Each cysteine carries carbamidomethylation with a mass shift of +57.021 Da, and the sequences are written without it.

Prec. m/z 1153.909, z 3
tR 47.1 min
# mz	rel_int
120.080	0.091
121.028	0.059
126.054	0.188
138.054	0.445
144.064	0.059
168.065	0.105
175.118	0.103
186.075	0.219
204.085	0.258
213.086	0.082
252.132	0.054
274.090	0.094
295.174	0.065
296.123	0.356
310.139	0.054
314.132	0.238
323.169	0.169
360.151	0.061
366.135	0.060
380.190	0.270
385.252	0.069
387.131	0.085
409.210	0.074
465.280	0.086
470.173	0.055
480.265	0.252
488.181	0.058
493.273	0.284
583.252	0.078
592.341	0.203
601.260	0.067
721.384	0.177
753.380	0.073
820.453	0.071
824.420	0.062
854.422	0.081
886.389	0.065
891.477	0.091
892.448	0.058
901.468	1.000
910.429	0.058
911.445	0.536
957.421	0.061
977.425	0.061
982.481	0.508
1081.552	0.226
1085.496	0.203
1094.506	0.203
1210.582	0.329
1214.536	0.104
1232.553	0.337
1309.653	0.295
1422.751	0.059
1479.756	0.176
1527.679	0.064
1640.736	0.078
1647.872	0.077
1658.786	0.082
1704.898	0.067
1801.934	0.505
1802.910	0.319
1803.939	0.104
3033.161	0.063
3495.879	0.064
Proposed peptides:
#1 CPETLN(deam)GLAQFPDTLPGPAGLVEVAGTCLPHAR [99%]
Molecular formula: C151H239N41O48S2; Bond coverage: 21 of 32; Observed mass: 3458.705 Da; Residues the ladder does not order: C1-E3, N6-L8, P12-L15, P18-A19, C28-L29, P30-A32
Peak annotations: 175.118 y1 +R, 480.265 y4 +PHA, 753.380 y6 +CL, 854.422 y7 +T, 911.445 y8 +G, 982.481 y9 +A, 1081.552 y10 +V, 1210.582 y11 +E, 1309.653 y12 +V, 1422.751 y13 +L, 1479.756 y14 +G, 1647.872 y16 +PA, 824.420 y16++, 1704.898 y17 +G, 1801.934 y18 +P, 901.468 y18++, 387.131 b3 +CPE, 488.181 b4 +T, 601.260 b5 +L, 886.389 b8 +N(deam)GL, 957.421 b9 +A, 1085.496 b10 +Q, 1232.553 b11 +F, 1658.786 b15, 892.448 y18-H2O++, 470.173 b4-H2O, 583.252 b5-H2O, 1214.536 b11-H2O, 1527.679 b14-H2O, 1640.736 b15-H2O, 213.086 int. PD, 252.132 int. PGP, 296.123 int. PDT-H2O, 314.132 int. PDT, 323.169 int. PGPA, 360.151 int. FPD, 380.190 int. PGPAG, 493.273 int. PGPAGL, 120.080 imm. F

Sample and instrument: The sample analysed here came from Homo sapiens. Tandem mass spectra were obtained by HCD.